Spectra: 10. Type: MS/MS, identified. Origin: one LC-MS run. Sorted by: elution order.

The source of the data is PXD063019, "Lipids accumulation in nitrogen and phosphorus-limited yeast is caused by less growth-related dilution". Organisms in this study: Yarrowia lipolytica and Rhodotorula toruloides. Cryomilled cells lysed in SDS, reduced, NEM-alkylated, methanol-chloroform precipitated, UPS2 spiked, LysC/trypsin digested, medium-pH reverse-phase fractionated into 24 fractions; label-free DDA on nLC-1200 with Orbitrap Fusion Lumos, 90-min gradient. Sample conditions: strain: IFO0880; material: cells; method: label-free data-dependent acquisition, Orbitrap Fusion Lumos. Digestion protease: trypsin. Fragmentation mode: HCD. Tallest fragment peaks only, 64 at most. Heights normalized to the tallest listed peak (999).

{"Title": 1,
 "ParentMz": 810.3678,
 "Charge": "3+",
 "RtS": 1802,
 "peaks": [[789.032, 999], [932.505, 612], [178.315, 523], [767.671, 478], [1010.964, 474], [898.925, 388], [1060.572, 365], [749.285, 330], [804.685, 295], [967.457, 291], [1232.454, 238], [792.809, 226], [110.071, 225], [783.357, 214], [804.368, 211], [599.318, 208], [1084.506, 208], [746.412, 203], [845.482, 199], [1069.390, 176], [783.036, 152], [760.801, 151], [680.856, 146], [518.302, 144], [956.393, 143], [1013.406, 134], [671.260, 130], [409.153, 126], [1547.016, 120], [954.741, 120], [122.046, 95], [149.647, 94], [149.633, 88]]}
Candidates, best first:
1) M(ox)NFSHGSYEYHQSVIDNTRK [very high, 99%]
Mass error: -2.1 ppm
Marked peaks: [(518.302, "y4"), (746.412, "y6"), (845.482, "y7"), (932.505, "y8"), (1060.572, "y9"), (599.318, "y10²⁺"), (680.856, "y11²⁺"), (898.925, "y15²⁺"), (967.457, "y16²⁺"), (1010.964, "y17²⁺"), (1084.506, "y18²⁺"), (409.153, "b3"), (1069.390, "b9"), (1232.454, "b10"), (749.285, "b12²⁺"), (792.809, "b13²⁺"), (956.393, "b16²⁺"), (1013.406, "b17²⁺"), (789.032, "precursor-CH4SO³⁺"), (804.368, "precursor-H2O³⁺"), (804.685, "precursor-NH3³⁺"), (110.071, "imm H")]

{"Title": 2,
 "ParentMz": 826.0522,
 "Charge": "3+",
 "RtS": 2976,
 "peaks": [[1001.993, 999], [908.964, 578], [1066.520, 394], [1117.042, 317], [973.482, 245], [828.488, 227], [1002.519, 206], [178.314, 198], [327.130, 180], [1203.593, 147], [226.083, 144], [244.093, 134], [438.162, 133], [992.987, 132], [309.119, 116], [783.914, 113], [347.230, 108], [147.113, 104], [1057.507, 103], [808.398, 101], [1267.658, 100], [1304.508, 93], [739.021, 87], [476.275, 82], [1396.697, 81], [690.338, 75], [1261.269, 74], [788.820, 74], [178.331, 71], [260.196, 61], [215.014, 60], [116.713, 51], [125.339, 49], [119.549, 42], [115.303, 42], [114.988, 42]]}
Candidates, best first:
1) ENTEGEYSGLEHQSSPGVVESLK [very high, 99%]
Mass error: -2.2 ppm
Marked peaks: [(147.113, "y1"), (260.196, "y2"), (347.230, "y3"), (476.275, "y4"), (828.488, "y8"), (1267.658, "y12"), (1396.697, "y13"), (783.914, "y15²⁺"), (908.964, "y17²⁺"), (973.482, "y18²⁺"), (1001.993, "y19²⁺"), (1066.520, "y20²⁺"), (1117.042, "y21²⁺"), (244.093, "b2"), (690.338, "y13-NH3²⁺"), (992.987, "y19-H2O²⁺"), (1057.507, "y20-H2O²⁺"), (226.083, "b2-H2O"), (327.130, "b3-H2O")]

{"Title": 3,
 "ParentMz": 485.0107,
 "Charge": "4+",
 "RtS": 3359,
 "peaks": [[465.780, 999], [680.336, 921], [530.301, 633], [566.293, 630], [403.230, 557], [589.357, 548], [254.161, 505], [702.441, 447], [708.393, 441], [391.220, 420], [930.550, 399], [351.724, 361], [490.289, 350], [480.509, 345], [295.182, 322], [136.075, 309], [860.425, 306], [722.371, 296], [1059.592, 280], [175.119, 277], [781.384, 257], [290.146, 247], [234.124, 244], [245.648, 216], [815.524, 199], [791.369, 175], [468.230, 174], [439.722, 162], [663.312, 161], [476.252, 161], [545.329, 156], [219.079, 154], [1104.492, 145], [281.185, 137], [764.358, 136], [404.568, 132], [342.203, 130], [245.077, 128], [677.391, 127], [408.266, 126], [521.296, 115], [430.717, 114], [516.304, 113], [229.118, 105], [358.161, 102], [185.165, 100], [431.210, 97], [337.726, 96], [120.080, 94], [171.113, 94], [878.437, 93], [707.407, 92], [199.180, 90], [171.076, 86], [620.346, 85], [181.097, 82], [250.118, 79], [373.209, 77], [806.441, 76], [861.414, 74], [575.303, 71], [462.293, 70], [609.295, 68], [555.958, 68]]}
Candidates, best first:
1) RPHVVILDEPTNYLDR [very high, 99%]
Mass error: -1.5 ppm
Marked peaks: [(175.119, "y1"), (290.146, "y2"), (403.230, "y3"), (566.293, "y4"), (680.336, "y5"), (781.384, "y6"), (878.437, "y7"), (439.722, "y7²⁺"), (254.161, "b2"), (391.220, "b3"), (490.289, "b4"), (245.648, "b4²⁺"), (589.357, "b5"), (295.182, "b5²⁺"), (702.441, "b6"), (351.724, "b6²⁺"), (815.524, "b7"), (408.266, "b7²⁺"), (930.550, "b8"), (465.780, "b8²⁺"), (1059.592, "b9"), (530.301, "b9²⁺"), (663.312, "y5-NH3"), (764.358, "y6-NH3"), (860.425, "y7-H2O"), (861.414, "y7-NH3"), (430.717, "y7-H2O²⁺"), (431.210, "y7-NH3²⁺"), (1104.492, "y9-H2O"), (609.295, "y10-H2O²⁺"), (373.209, "b3-H2O"), (521.296, "b9-H2O²⁺"), (620.346, "b11-H2O²⁺"), (462.293, "a4"), (480.509, "precursor-H2O⁴⁺"), (229.118, "internal LD"), (245.077, "internal DE"), (342.203, "internal ILD"), (358.161, "internal LDE"), (136.075, "imm Y")]

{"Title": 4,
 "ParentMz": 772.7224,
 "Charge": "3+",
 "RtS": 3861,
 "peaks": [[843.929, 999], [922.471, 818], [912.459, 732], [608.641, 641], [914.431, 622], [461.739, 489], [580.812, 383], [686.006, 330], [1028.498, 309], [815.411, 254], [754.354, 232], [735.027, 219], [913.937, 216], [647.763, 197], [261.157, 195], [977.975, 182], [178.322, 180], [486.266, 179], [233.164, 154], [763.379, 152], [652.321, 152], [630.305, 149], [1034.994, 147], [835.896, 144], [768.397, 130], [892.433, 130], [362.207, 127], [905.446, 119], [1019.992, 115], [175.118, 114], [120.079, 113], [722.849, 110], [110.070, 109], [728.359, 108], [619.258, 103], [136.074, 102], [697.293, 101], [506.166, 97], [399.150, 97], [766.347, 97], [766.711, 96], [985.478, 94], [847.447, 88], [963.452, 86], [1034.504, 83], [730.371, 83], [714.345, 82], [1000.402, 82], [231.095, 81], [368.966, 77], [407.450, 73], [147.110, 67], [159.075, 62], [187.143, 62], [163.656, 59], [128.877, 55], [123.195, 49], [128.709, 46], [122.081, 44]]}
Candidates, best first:
1) IFTMHGGLSPDLQSMEQIRR [high, 90%]
Mass error: -2.6 ppm
Marked peaks: [(175.118, "y1"), (580.812, "y9²⁺"), (730.371, "y12²⁺"), (815.411, "y14²⁺"), (843.929, "y15²⁺"), (912.459, "y16²⁺"), (977.975, "y17²⁺"), (652.321, "y17³⁺"), (1028.498, "y18²⁺"), (686.006, "y18³⁺"), (735.027, "y19³⁺"), (261.157, "b2"), (362.207, "b3"), (630.305, "b5"), (1019.992, "y18-NH3²⁺"), (233.164, "a2"), (766.711, "precursor-H2O³⁺"), (110.070, "imm H"), (120.079, "imm F")]

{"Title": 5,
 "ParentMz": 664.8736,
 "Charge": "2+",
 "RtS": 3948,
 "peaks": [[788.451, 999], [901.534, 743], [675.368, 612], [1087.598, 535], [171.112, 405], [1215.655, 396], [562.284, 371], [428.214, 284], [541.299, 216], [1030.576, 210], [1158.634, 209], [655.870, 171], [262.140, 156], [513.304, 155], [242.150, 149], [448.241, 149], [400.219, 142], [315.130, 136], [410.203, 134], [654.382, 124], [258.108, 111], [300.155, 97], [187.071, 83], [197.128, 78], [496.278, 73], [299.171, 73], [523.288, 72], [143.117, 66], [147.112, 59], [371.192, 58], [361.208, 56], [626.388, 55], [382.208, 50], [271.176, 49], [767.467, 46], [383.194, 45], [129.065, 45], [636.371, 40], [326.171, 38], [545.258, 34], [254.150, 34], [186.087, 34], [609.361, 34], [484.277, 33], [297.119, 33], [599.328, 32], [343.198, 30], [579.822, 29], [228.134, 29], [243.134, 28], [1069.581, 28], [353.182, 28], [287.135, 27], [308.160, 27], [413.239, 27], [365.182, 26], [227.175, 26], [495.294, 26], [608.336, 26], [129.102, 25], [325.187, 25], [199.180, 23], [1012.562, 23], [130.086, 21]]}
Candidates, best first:
1) LGAGEILLNSVDK [very high, 99%]
Mass error: -1.6 ppm
Marked peaks: [(147.112, "y1"), (262.140, "y2"), (361.208, "y3"), (448.241, "y4"), (562.284, "y5"), (675.368, "y6"), (788.451, "y7"), (901.534, "y8"), (1030.576, "y9"), (1087.598, "y10"), (1158.634, "y11"), (579.822, "y11²⁺"), (1215.655, "y12"), (608.336, "y12²⁺"), (171.112, "b2"), (242.150, "b3"), (299.171, "b4"), (428.214, "b5"), (541.299, "b6"), (654.382, "b7"), (767.467, "b8"), (129.102, "y1-H2O"), (130.086, "y1-NH3"), (343.198, "y3-H2O"), (545.258, "y5-NH3"), (1012.562, "y9-H2O"), (1069.581, "y10-H2O"), (599.328, "y12-H2O²⁺"), (410.203, "b5-H2O"), (523.288, "b6-H2O"), (636.371, "b7-H2O"), (143.117, "a2"), (271.176, "a4"), (400.219, "a5"), (513.304, "a6"), (626.388, "a7"), (655.870, "precursor-H2O²⁺"), (129.065, "internal GA"), (186.087, "internal GAG"), (187.071, "internal GE"), (199.180, "internal IL-CO"), (227.175, "internal IL"), (228.134, "internal LN"), (243.134, "internal EI"), (258.108, "internal AGE"), (300.155, "internal GEI"), (315.130, "internal GAGE"), (371.192, "internal AGEI"), (413.239, "internal GEIL")]

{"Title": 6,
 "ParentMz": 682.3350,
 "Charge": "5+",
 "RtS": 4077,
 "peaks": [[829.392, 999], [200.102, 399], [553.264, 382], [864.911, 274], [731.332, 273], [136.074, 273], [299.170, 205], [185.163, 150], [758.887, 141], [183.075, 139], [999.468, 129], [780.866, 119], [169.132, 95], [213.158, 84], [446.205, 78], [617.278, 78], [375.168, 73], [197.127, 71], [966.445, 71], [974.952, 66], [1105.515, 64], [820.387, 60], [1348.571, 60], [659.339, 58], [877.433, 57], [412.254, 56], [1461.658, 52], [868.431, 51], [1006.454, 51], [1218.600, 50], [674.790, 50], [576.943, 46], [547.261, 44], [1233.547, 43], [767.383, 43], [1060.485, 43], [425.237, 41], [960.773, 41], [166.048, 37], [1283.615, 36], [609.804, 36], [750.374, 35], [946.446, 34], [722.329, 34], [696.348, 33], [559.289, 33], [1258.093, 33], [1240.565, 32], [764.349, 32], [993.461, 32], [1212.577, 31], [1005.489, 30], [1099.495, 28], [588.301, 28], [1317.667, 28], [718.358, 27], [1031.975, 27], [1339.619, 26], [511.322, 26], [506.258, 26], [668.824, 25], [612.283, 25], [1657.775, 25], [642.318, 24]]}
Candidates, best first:
1) AQVIVMNHPGQIGNGYAPVLDC(nem)HTAHIAC(nem)K [very high, 99%]
Mass error: +0.4 ppm
Marked peaks: [(375.168, "y2"), (446.205, "y3"), (559.289, "y4"), (696.348, "y5"), (767.383, "y6"), (868.431, "y7"), (1005.489, "y8"), (1233.547, "y9"), (617.278, "y9²⁺"), (1348.571, "y10"), (674.790, "y10²⁺"), (1461.658, "y11"), (731.332, "y11²⁺"), (780.866, "y12²⁺"), (1657.775, "y13"), (829.392, "y13²⁺"), (553.264, "y13³⁺"), (864.911, "y14²⁺"), (576.943, "y14³⁺"), (946.446, "y15²⁺"), (974.952, "y16²⁺"), (1031.975, "y17²⁺"), (1060.485, "y18²⁺"), (1258.093, "y22²⁺"), (966.445, "y25³⁺"), (999.468, "y26³⁺"), (200.102, "b2"), (299.170, "b3"), (412.254, "b4"), (511.322, "b5"), (588.301, "b11²⁺"), (758.887, "b15²⁺"), (722.329, "y11-H2O²⁺"), (820.387, "y13-H2O²⁺"), (183.075, "b2-NH3"), (169.132, "internal PV-CO"), (185.163, "internal VI-CO"), (197.127, "internal PV"), (213.158, "internal VI"), (425.237, "internal PVLD"), (136.074, "imm Y")]

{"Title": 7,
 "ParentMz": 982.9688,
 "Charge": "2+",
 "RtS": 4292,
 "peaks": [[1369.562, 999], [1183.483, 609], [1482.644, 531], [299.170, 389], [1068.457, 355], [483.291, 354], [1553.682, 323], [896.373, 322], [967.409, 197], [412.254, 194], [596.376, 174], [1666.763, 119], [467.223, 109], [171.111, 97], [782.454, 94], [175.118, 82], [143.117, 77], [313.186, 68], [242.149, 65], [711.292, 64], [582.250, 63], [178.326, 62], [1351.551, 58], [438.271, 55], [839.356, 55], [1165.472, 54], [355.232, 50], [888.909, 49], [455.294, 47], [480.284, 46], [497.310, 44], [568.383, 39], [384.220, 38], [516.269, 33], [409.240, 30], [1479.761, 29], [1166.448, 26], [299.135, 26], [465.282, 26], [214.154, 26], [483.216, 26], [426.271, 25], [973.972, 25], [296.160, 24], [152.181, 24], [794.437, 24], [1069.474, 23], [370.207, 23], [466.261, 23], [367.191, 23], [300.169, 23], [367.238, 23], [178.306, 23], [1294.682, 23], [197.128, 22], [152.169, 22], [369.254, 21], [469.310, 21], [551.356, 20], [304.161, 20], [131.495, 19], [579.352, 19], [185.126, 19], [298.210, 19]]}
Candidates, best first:
1) AVQLALWDTAGQEDYER [very high, 99%]
Mass error: -2.3 ppm
Marked peaks: [(175.118, "y1"), (304.161, "y2"), (467.223, "y3"), (582.250, "y4"), (711.292, "y5"), (839.356, "y6"), (896.373, "y7"), (967.409, "y8"), (1068.457, "y9"), (1183.483, "y10"), (1369.562, "y11"), (1482.644, "y12"), (1553.682, "y13"), (1666.763, "y14"), (171.111, "b2"), (299.170, "b3"), (412.254, "b4"), (483.291, "b5"), (596.376, "b6"), (782.454, "b7"), (1165.472, "y10-H2O"), (1166.448, "y10-NH3"), (1351.551, "y11-H2O"), (888.909, "y15-H2O²⁺"), (465.282, "b5-H2O"), (466.261, "b5-NH3"), (579.352, "b6-NH3"), (143.117, "a2"), (455.294, "a5"), (568.383, "a6"), (185.126, "internal LA"), (214.154, "internal QL-CO"), (242.149, "internal QL"), (298.210, "internal LAL"), (300.169, "internal LW"), (313.186, "internal QLA"), (426.271, "internal QLAL")]

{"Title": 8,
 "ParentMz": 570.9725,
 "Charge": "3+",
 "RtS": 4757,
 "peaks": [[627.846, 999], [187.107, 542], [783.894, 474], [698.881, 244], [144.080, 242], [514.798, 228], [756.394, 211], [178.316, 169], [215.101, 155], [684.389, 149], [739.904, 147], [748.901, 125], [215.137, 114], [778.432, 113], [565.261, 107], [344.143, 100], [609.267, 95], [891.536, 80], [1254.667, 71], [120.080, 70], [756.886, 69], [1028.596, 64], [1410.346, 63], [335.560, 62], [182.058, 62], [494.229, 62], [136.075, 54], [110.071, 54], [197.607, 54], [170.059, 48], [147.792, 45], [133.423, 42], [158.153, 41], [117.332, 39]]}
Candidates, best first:
1) DVEIPEHIDIYLVR [high, 90%]
Mass error: -1.8 ppm
Marked peaks: [(778.432, "y6"), (891.536, "y7"), (1028.596, "y8"), (514.798, "y8²⁺"), (1254.667, "y10"), (627.846, "y10²⁺"), (684.389, "y11²⁺"), (748.901, "y12²⁺"), (215.101, "b2"), (344.143, "b3"), (739.904, "y12-H2O²⁺"), (187.107, "a2"), (110.071, "imm H"), (136.075, "imm Y")]

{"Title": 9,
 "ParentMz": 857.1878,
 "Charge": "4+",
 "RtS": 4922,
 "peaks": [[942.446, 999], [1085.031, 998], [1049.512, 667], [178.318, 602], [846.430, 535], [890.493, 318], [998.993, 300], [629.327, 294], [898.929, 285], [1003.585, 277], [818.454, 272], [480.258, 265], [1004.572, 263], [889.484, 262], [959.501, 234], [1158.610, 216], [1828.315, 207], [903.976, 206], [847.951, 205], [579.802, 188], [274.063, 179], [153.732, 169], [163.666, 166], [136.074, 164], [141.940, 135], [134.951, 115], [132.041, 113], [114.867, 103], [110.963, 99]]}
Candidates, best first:
1) RAITTSSEIAQVATISANGDEHVGNLIAQAMEK [high, 90%]
Mass error: -1.0 ppm
Marked peaks: [(898.929, "y17²⁺"), (942.446, "y18²⁺"), (998.993, "y19²⁺"), (1049.512, "y20²⁺"), (1085.031, "y21²⁺"), (846.430, "b8"), (959.501, "b9"), (480.258, "b9²⁺"), (1158.610, "b11"), (579.802, "b11²⁺")]

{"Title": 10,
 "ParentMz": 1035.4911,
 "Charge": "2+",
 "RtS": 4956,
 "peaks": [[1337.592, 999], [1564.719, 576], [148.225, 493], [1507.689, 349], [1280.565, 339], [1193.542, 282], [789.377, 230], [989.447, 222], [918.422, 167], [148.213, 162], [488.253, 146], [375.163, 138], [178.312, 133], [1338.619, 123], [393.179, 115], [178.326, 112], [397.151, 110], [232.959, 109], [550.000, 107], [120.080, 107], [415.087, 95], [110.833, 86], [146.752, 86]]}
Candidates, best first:
1) SAFSLGGLGSGFAENEEELR [high, 90%]
Mass error: -1.2 ppm
Marked peaks: [(789.377, "y6"), (918.422, "y7"), (989.447, "y8"), (1193.542, "y10"), (1280.565, "y11"), (1337.592, "y12"), (1507.689, "y14"), (1564.719, "y15"), (393.179, "b4"), (375.163, "b4-H2O"), (488.253, "b5-H2O"), (120.080, "imm F")]